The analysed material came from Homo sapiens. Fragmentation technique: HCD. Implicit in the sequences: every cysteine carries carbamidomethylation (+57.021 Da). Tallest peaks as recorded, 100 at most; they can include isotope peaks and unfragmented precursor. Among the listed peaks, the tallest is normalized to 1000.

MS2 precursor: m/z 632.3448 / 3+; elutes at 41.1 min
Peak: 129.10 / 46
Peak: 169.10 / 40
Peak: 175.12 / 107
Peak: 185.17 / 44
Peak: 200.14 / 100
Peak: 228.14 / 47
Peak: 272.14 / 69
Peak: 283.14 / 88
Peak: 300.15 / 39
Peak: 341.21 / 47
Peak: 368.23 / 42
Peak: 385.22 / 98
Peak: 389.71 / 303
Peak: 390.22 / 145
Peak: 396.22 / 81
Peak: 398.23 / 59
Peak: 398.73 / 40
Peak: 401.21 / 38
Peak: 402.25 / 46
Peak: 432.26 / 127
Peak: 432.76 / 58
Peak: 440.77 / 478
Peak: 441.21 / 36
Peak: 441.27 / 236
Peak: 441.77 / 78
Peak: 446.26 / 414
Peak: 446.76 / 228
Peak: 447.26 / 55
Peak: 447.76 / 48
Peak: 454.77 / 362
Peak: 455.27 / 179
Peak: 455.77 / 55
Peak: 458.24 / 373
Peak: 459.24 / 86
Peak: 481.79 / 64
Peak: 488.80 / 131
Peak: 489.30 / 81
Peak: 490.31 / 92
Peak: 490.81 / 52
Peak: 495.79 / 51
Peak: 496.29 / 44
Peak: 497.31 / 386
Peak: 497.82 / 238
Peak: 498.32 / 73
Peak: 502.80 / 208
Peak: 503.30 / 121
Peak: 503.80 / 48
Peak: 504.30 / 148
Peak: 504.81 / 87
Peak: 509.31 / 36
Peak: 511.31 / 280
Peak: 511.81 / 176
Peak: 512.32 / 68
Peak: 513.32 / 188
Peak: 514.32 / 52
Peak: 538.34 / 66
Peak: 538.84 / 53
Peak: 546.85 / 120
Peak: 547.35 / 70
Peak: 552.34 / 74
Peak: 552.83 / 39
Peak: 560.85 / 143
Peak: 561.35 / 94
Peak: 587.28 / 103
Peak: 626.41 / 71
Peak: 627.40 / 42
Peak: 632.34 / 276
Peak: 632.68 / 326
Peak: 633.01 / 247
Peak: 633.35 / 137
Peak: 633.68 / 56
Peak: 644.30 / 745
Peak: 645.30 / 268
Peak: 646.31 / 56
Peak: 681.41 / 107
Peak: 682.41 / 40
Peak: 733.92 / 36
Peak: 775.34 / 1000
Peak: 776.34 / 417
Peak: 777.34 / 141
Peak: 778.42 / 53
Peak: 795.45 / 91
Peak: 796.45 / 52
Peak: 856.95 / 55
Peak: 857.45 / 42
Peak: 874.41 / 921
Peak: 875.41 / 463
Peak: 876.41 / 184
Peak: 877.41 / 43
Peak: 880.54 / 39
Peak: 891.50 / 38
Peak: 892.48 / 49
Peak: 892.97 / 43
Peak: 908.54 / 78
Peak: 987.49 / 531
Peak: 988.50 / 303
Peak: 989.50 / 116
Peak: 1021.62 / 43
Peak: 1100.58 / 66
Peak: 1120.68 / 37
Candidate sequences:
- RDLKPANILVMGEGPER (secure, 99%)
Mods: none
Chemical formula: C81H139N25O25S
Explained intensity: 78%
Explained peaks: 169.10 = internal-PA | 175.12 = y1 | 200.14 = internal-NI-CO | 228.14 = internal-NI | 272.14 = b2 | 283.14 = internal-PAN | 341.21 = b6^2 | 385.22 = b3 | 389.71 = b7-NH3^2 | 390.22 = b7-NH3^2 isotope | 396.22 = internal-PANI | 398.23 = b7^2 | 398.73 = b7^2 isotope | 401.21 = y3 | 441.21 = y4-NH3 | 446.26 = b8-NH3^2 | 446.76 = b8-NH3^2 isotope | 447.26 = b8-NH3^2 2nd isotope | 447.76 = b8-NH3^2 3rd isotope | 454.77 = b8^2 | 455.27 = b8^2 isotope | 455.77 = b8^2 2nd isotope | 458.24 = y4 | 459.24 = y4 isotope | 502.80 = b9-NH3^2 | 503.30 = b9-NH3^2 isotope | 503.80 = b9-NH3^2 2nd isotope | 509.31 = internal-PANIL | 511.31 = b9^2 | 511.81 = b9^2 isotope | 512.32 = b9^2 2nd isotope | 513.32 = b4 | 514.32 = b4 isotope | 552.34 = b10-NH3^2 | 552.83 = b10-NH3^2 isotope | 560.85 = b10^2 | 561.35 = b10^2 isotope | 587.28 = y5 | 632.34 = precursor^3 | 632.68 = precursor^3 isotope | 633.01 = precursor^3 2nd isotope | 633.35 = precursor^3 3rd isotope | 644.30 = y6 | 645.30 = y6 isotope | 646.31 = y6 2nd isotope | 681.41 = b6 | 682.41 = b6 isotope | 775.34 = y7 | 776.34 = y7 isotope | 777.34 = y7 2nd isotope | 778.42 = b7-NH3 | 795.45 = b7 | 796.45 = b7 isotope | 874.41 = y8 | 875.41 = y8 isotope | 876.41 = y8 2nd isotope | 877.41 = y8 3rd isotope | 880.54 = a8 | 891.50 = b8-NH3 | 908.54 = b8 | 987.49 = y9 | 988.50 = y9 isotope | 989.50 = y9 2nd isotope | 1021.62 = b9 | 1100.58 = y10 | 1120.68 = b10